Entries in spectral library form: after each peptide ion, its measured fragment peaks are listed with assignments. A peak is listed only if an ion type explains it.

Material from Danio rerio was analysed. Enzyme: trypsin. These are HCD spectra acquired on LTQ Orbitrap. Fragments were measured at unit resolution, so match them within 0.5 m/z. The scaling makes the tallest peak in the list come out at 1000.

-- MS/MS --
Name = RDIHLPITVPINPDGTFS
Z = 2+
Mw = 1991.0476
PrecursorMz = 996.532
        Peak      peak_mz    INTENSITY        label
           1       272.20          128           b2
           2       385.20           94           b3
           3       411.16           84           y4
           4       522.27          143           b4
           5       607.28          272           a5
           6       623.17          493           y6
           7       635.31          891           b5
           8       636.45          443      b5 iso1
           9       737.36          200           y7
          10       738.36           96      y7 iso1
          11       791.74          138       b14^2+
          12       947.47          526           y9
          13       948.42          373      y9 iso1
          14      1045.53         1000           b9
          15      1046.58          916          y10
          16      1047.52          288     y10 iso1
          17      1255.91          240          b11
          18      1369.84          721          b12
          19      1370.81          535     b12 iso1
Assignment confidence: 99%